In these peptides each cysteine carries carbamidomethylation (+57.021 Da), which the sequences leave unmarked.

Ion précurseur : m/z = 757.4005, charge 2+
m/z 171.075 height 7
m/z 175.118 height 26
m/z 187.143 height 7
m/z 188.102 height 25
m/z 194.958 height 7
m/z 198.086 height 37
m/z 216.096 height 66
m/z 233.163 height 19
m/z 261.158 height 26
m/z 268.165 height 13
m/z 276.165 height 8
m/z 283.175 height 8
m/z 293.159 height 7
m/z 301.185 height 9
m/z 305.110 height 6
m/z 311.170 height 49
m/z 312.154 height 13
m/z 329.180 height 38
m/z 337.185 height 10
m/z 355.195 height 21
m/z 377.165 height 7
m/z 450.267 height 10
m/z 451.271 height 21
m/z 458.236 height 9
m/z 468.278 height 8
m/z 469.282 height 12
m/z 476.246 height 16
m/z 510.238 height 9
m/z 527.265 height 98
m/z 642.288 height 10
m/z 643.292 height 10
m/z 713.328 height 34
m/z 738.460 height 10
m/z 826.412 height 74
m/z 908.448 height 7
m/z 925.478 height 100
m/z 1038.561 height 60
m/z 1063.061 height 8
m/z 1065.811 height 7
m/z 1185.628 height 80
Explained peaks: 925.478 (y8), 527.265 (y4), 1185.628 (y10), 826.412 (y7), 216.096 (b2), 1038.561 (y9), 311.170 (b3-18), 329.180 (b3), 198.086 (b2-18), 713.328 (y6), 261.158 (internal IF), 175.118 (y1), 188.102 (a2), 233.163 (internal IF-28), 476.246 (b4), 312.154 (b3-17), 642.288 (y5), 458.236 (b4-18), 510.238 (y4-17), 301.185 (a3), 276.165 (y2), 908.448 (y8-17)
ID: NTIFIVIADHNTR 0.90
Modifications: none; Chemical formula: C67H108N20O20; Precursor error: -12.2 ppm; Matched intensity: 82%; Cleavages seen: 10 of 12; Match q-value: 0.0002; From protein: Sulfatase (Fjoh_5023, A5F9U6); Location: 492-504; Protein's organism: Flavobacterium johnsoniae; Precursor neutral mass: 1512.786 Da; Residues the ladder does not order: N1-T2, H10-N11

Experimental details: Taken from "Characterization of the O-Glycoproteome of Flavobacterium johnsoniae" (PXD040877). Derived from Flavobacterium johnsoniae UW101. Conditions of this sample: strain: UW101; material: soluble fraction; extract: SDS-PAGE gel bands, trypsin digest. Digestion enzyme: trypsin. Measured on Orbitrap Fusion Lumos.